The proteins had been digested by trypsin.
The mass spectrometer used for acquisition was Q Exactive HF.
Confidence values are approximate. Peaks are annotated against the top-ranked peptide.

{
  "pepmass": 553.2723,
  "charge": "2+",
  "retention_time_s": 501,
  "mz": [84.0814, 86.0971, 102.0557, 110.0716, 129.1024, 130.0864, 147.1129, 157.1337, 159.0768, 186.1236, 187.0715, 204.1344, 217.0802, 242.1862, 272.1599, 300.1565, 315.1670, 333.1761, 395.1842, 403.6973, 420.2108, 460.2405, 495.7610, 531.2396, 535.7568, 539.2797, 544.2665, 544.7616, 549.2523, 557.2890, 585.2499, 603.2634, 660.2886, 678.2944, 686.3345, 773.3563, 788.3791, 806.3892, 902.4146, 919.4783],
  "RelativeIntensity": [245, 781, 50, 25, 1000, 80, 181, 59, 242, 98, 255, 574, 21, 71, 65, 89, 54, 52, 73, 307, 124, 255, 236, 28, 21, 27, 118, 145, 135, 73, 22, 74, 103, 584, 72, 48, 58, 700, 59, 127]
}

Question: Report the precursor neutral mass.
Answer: (m/z − 1.00728) × 2 = 1104.530 Da.

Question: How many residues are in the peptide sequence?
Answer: Residue count: 10.

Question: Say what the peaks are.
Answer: 129.1024 -> y1-H2O, 86.0971 -> immonium L/I, 806.3892 -> y7, 678.2944 -> y6, 204.1344 -> y2, 403.6973 -> y7++, 460.2405 -> y8++, 187.0715 -> b2, 84.0814 -> immonium K-NH3, 159.0768 -> a2, 495.7610 -> y9++, 147.1129 -> y1, 544.7616 -> prec-NH3++, 549.2523 -> y5, 919.4783 -> y8, 420.2108 -> y4, 544.2665 -> prec-H2O++, 660.2886 -> y6-H2O, 186.1236 -> y2-H2O, 300.1565 -> b3, 130.0864 -> y1-NH3, 395.1842 -> y7-NH3++, 557.2890 -> b5, 686.3345 -> b6, 242.1862 -> internal-IK, 272.1599 -> a3, 902.4146 -> b8, 788.3791 -> y7-H2O, 315.1670 -> y3-H2O, 333.1761 -> y3, 102.0557 -> immonium E, 773.3563 -> b7, 531.2396 -> y5-H2O, 539.2797 -> b5-H2O, 217.0802 -> internal-ES

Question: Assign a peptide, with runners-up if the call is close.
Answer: N[Deamidated]AIKEESEGK
Certainty: 0.99